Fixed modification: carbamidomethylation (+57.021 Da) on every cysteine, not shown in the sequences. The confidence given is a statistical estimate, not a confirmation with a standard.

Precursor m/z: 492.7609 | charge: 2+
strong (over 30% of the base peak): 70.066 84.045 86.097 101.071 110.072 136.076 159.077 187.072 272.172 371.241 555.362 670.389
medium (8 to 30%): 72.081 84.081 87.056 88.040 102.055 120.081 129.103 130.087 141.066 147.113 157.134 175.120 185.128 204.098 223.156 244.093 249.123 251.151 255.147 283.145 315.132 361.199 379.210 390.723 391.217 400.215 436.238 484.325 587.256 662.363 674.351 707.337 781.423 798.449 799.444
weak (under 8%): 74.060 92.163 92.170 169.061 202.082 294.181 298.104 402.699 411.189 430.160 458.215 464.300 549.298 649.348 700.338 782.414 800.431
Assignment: DAQDALVPR
Chance of being right: 99%
Alternatives: none found
Modifications: none; Precursor error: +3.7 ppm; Explained intensity: 60%
Peak identities:
y_1	175.120
y_2	272.172
y_3	371.241
y_4	484.325
y_5	555.362
y_6	670.389
y_7	798.449
b_2	187.072
b_3	315.132
b_4	430.160
y_2-NH3	255.147
y_7-NH3	781.423
y_7-H2O^2+	390.723
y_7-NH3^2+	391.217
b_2-H2O	169.061
b_3-NH3	298.104
a_1	88.040
a_2	159.077
internal-AL-CO	157.134
internal-AL	185.128
internal-QD	244.093
immonium P	70.066
immonium V	72.081
immonium Q-NH3	84.045
immonium L/I	86.097
immonium Q	101.071

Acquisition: Sampled organism(s): Mus musculus. Conditions of this sample: material: brain tryptic digest; dose: 100 ng peptide injected. The digestion used trypsin. These are HCD spectra acquired on Q Exactive.